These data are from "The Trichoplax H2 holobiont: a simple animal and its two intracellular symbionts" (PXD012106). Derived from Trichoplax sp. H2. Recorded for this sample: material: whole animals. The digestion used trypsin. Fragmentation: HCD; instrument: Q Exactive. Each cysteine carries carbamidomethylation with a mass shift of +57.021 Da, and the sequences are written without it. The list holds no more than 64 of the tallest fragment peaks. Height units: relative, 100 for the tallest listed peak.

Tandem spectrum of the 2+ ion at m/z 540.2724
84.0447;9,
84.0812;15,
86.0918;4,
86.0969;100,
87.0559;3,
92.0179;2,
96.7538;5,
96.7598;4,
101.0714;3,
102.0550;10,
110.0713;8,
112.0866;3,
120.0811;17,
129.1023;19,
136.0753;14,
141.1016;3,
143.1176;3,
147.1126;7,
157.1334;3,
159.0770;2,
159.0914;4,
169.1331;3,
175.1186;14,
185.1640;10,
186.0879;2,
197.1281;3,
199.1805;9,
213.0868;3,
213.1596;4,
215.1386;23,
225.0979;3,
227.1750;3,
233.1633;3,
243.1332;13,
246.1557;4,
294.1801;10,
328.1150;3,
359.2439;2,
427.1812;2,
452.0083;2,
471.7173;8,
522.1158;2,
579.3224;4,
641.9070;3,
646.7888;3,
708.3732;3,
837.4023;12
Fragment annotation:
y1	175.1186
y2	246.1557
y3	359.2439
y5	579.3224
y6	708.3732
y7	837.4023
b2	243.1332
a2	215.1386
immonium E-18	84.0447
immonium L/I	86.0969
immonium E	102.0550
immonium R-17	112.0866
immonium Y	136.0753
Peptide call: LEEEYGLAR
Reliability: 99%
Other candidates: none
PTMs: none
Chemical formula: C47H74N12O17
Theoretical neutral mass: 1078.5295 Da
Precursor mass error: +0.7 ppm
Source protein: Pre-mRNA-splicing factor SYF1 (TRIADDRAFT_21689, B3RP50)
Residues whose order the peaks leave open: L1-E2, Y5-G6